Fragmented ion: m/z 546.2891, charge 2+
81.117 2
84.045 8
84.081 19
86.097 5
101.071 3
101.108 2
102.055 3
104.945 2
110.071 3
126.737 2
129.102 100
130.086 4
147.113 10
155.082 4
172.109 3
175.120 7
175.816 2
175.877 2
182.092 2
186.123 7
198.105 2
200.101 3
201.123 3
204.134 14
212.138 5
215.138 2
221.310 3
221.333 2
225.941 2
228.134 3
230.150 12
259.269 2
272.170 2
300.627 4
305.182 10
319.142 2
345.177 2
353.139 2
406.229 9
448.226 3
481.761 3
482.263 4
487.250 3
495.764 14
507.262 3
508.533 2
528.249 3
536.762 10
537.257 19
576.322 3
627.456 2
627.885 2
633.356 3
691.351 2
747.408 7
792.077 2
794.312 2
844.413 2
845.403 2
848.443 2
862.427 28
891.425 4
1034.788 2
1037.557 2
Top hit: TKDNNLTTGK - confident, 99%
Chemical formula: C44H78N14O18 | Mass error: +1.6 ppm | Protein match: CTP synthase 1 (CTPS1, P17812) | Protein's organism: Homo sapiens
Fragment ions: 129.102 y1-H2O | 862.427 y8 | 84.081 imm. K-NH3 | 204.134 y2 | 495.764 y9++ | 230.150 b2 | 305.182 y3 | 147.113 y1 | 406.229 y4 | 186.123 y2-H2O | 86.097 imm. L/I | 212.138 b2-H2O | 130.086 y1-NH3 | 487.250 y9-NH3++ | 633.356 y6 | 844.413 y8-H2O | 845.403 y8-NH3 | 101.108 imm. K | 345.177 b3

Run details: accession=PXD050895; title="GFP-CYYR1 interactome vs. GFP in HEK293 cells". Biological source: Homo sapiens. Conditions of this sample: strain: HEK293; material: cell lysate; extract: GFP-Trap affinity pull-down. Peptides were produced with trypsin as the protease. Data were collected with HCD fragmentation on Q Exactive HF-X.